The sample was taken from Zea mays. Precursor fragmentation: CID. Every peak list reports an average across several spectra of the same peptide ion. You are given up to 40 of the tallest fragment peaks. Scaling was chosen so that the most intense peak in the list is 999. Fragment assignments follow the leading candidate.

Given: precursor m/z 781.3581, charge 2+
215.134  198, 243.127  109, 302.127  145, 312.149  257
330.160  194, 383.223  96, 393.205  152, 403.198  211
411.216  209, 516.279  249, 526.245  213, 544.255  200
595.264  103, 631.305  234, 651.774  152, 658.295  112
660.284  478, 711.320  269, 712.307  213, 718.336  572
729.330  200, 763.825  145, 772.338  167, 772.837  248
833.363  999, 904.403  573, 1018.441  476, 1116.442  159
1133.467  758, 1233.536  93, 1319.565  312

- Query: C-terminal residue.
  Arginine, i.e. R.

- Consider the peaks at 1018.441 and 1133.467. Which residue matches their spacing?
  Between the peaks lies a gap of 115.026, matching aspartate (D), for which the residue mass is 115.027.

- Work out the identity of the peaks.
  833.36 = y7 | 1133.47 = y10 | 904.40 = y8 | 718.34 = y6 | 660.28 = y12^2+ | 1018.44 = y9 | 1319.57 = y12 | 711.32 = b7-18 | 312.15 = b3-18 | 516.28 = y4 | 772.84 = p-17^2+ | 631.31 = y5 | 712.31 = b7-17 | 526.25 = b5-18 | 403.20 = y3 | 411.22 = b4-18 | 729.33 = b7 | 544.26 = b5 | 215.13 = a2 | 330.16 = b3 | 772.34 = p-18^2+ | 1116.44 = y10-17 | 651.77 = y12-17^2+ | 302.13 = internal-SVD | 658.30 = b6 | 243.13 = b2

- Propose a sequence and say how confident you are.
  1. EISVDNADSDLNNR (confidence 0.99)

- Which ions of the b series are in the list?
  b2, b3, b5, b6 and b7.

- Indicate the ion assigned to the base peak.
  mz=833.363; ion=y7; description=the last 7 residues (DSDLNNR), charge 1+

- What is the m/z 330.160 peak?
  It is b3 at m/z 330.160: the first 3 residues (EIS), charge 1+.

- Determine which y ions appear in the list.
  y3, y4, y5, y6, y7, y8, y9, y10 and y12.